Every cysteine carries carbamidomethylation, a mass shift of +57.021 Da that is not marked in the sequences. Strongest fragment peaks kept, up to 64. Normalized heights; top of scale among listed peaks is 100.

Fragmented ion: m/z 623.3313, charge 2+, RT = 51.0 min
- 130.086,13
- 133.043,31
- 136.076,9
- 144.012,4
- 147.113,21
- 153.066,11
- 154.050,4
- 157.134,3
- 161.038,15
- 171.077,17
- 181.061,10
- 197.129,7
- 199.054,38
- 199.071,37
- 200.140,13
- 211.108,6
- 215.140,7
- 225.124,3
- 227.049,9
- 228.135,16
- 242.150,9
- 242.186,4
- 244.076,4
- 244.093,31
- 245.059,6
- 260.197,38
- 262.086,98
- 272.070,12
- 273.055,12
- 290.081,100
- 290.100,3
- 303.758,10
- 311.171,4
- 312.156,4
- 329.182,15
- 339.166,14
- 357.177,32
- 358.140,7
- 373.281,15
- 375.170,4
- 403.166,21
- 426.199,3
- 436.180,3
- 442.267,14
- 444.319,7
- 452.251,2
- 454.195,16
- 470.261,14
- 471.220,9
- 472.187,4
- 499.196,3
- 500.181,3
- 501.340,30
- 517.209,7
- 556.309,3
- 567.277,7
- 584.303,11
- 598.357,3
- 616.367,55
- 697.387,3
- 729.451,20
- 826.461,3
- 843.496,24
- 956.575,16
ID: CEININ[+0.9840]GAILK (0.99)
PTMs: deamidation on N6; Chemical formula: C53H92N14O18S; Monoisotopic mass: 1244.6435 Da; Precursor error: +3.7 ppm; Share of listed intensity explained: 67%; Cleavages seen: 9 of 10; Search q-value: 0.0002; From protein: Fibrillin-1 (FBN1, F7CKI7); Observed mass: 1244.648 Da
Peak assignments: 130.086 y1-NH3, 133.043 a1, 147.113 y1, 200.140 internal IN-CO, 228.135 internal IN, 242.150 internal GAI, 242.186 y2-H2O, 244.093 internal N[+0.9840]GA, 260.197 y2, 262.086 a2, 272.070 b2-H2O, 290.081 b2, 339.166 internal EIN-H2O, 357.177 internal EIN, 373.281 y3, 375.170 a3, 403.166 b3, 444.319 y4, 470.261 internal EINI, 499.196 b4-H2O, 500.181 b4-NH3, 501.340 y5, 517.209 b4, 616.367 y6, 729.451 y7, 826.461 y8-NH3, 843.496 y8, 956.575 y9

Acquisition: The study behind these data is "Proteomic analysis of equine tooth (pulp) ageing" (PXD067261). The specimen is from Equus caballus. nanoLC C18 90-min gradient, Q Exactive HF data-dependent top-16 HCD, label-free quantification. Sample conditions: material: dental pulp of cheek tooth; extract: guanidine hydrochloride extract. Proteolytic enzyme: trypsin. Acquisition instrument: Q Exactive HF.